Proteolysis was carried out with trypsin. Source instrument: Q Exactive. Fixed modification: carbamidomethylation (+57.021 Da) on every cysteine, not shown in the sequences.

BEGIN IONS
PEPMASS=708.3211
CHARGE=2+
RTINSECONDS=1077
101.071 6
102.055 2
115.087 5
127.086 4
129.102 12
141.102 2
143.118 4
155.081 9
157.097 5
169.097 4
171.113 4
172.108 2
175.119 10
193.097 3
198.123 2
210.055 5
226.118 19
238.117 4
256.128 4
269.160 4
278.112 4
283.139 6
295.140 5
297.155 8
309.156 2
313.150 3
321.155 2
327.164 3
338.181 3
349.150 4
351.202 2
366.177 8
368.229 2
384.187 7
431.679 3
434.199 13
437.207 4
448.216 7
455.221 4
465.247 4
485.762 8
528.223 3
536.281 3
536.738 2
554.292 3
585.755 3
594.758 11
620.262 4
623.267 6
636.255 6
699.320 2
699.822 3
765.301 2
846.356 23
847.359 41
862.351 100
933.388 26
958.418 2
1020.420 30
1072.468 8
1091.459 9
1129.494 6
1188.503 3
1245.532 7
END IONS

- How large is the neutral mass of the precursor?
  By the relation M = (m/z − 1.00728) × 2, M is 1414.628 Da.

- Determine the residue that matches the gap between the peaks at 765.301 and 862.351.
  Spacing 97.050 -> proline (P), residue mass 97.053.

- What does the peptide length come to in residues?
  The peptide has 15 residues.

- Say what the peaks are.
  y1 175.119, y4 434.199, y6 636.255, y7 765.301, y8 862.351, y8++ 431.679, y9 933.388, y10 1020.420, y11 1091.459, y12 1188.503, y12++ 594.758, y13 1245.532, y13++ 623.267, b2 171.113, b7 554.292, y12-H2O++ 585.755, b6-H2O 465.247, b7-H2O 536.281, a2 143.118, prec-H2O++ 699.320, int(GP-CO) 127.086, int(PA-CO) 141.102, int(GP) 155.081, int(PA) 169.097, int(AGP) 226.118, int(PAS-H2O) 238.117, int(PAS) 256.128, int(AGPA) 297.155, int(GPAS) 313.150, int(PASA) 327.164, immonium E 102.055, prec-H2O++ M+1 699.822

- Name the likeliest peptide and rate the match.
  VAGPASAPESDSGDR
Reliability: high
Alternative assignments: n/a